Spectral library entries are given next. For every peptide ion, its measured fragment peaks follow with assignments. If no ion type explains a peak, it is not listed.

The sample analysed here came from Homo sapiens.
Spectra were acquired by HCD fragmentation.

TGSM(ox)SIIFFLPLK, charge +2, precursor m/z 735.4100
120.08;0.102 (Imm-F)
129.10;0.144 (y1-H2O)
130.09;0.079 (y1-NH3)
147.11;0.200 (y1)
159.08;0.089 (b2)
173.13;0.069 (internal SI-CO)
183.15;0.207 (internal LP-CO)
199.18;0.078 (internal II-CO)
201.12;0.106 (internal SI)
211.14;0.237 (internal LP)
227.18;0.083 (internal II)
228.10;0.134 (b3-H2O)
235.07;0.102 (internal SM(ox))
246.11;0.120 (b3)
260.20;0.098 (y2)
261.16;0.073 (internal IF)
296.20;0.073 (internal SII-H2O)
314.21;0.083 (internal SII)
324.23;0.035 (internal LPL)
339.24;0.065 (y3-H2O)
357.25;1.000 (y3)
375.13;0.152 (b4-H2O)
408.23;0.089 (internal IFF)
462.16;0.078 (b5-H2O)
470.33;0.186 (y4)
575.25;0.088 (b6-H2O)
617.40;0.125 (y5)
647.37;0.069 (y11-H2O(2+))
764.47;0.396 (y6)
877.56;0.543 (y7)
1077.67;0.260 (y9)
Certainty: 99%

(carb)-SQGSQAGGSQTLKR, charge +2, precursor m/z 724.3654
175.12;0.224 (y1)
198.09;0.099 (internal SQ-H2O)
216.10;0.197 (internal SQ)
241.09;0.161 (b2-H2O)
255.11;0.049 (internal QGS-H2O)
259.10;0.051 (b2)
273.12;0.139 (internal QGS)
303.21;0.077 (y2)
316.13;0.217 (b3)
385.15;0.061 (b4-H2O)
403.16;0.049 (b4)
514.29;0.049 (y10-H2O(2+))
514.78;0.112 (y10-NH3(2+))
517.35;0.084 (y4)
566.81;0.077 (y11(2+))
595.32;0.127 (y12(2+))
602.25;0.054 (b6)
650.34;0.106 (y13-H2O(2+))
650.83;0.122 (y13-NH3(2+))
659.35;0.076 (y13(2+))
715.37;0.069 (precursor-H2O(2+))
715.85;0.085 (precursor-NH3(2+))
732.44;0.068 (y6)
789.46;0.196 (y7)
829.45;0.049 (y8-NH3)
846.48;1.000 (y8)
917.52;0.758 (y9)
1028.55;0.098 (y10-NH3)
1045.57;0.279 (y10)
1132.61;0.193 (y11)
1133.61;0.204 (y11+i)
1171.62;0.047 (y12-H2O)
1172.60;0.078 (y12-NH3)
1189.63;0.459 (y12)
Certainty: 99%

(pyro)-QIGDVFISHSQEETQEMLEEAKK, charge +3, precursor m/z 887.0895
101.07;0.096 (Imm-Q)
102.06;0.098 (Imm-E)
110.07;0.254 (Imm-H)
120.08;0.228 (Imm-F)
129.10;0.622 (y1-H2O)
130.09;0.122 (y1-NH3)
147.11;0.185 (y1)
173.06;0.076 (internal GD)
197.13;0.528 (a2)
200.14;0.204 (internal AK)
201.12;0.104 (internal IS)
216.10;0.069 (internal SQ)
225.10;0.243 (internal SH)
225.12;0.320 (b2)
230.11;0.108 (internal TQ)
241.08;0.103 (internal EE-H2O)
243.13;0.115 (internal LE)
259.09;0.077 (internal EE)
275.21;0.108 (y2)
282.15;0.079 (b3)
346.25;0.141 (y3)
369.18;0.181 (a4)
372.18;0.074 (internal LEE)
397.17;1.000 (b4)
457.28;0.102 (y4-H2O)
468.25;0.417 (a5)
475.29;0.101 (y4)
496.24;0.364 (b5)
604.33;0.161 (y5)
643.32;0.113 (b6)
717.41;0.175 (y6)
848.45;0.124 (y7)
977.50;0.166 (y8)
1206.60;0.082 (y10)
Certainty: 99%

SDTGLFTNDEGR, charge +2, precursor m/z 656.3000
120.08;0.125 (Imm-F)
159.08;0.036 (internal TG)
171.11;0.025 (internal GL)
175.07;0.027 (a2)
175.12;0.052 (y1)
203.07;0.114 (b2)
216.10;0.027 (internal TN)
232.14;0.100 (y2)
254.15;0.049 (internal TGL-H2O)
272.16;0.056 (internal TGL)
343.13;0.156 (b4-H2O)
361.14;0.111 (b4)
361.19;0.128 (y3)
446.23;0.054 (a5)
456.21;0.051 (b5-H2O)
474.22;0.071 (b5)
546.26;0.033 (y10-H2O(2+))
555.27;0.042 (y10(2+))
590.26;0.177 (y5)
603.28;0.033 (b6-H2O)
691.31;0.599 (y6)
820.36;0.049 (y7-H2O)
821.35;0.049 (y7-NH3)
838.38;1.000 (y7)
951.46;0.188 (y8)
1008.48;0.300 (y9)
Certainty: 99%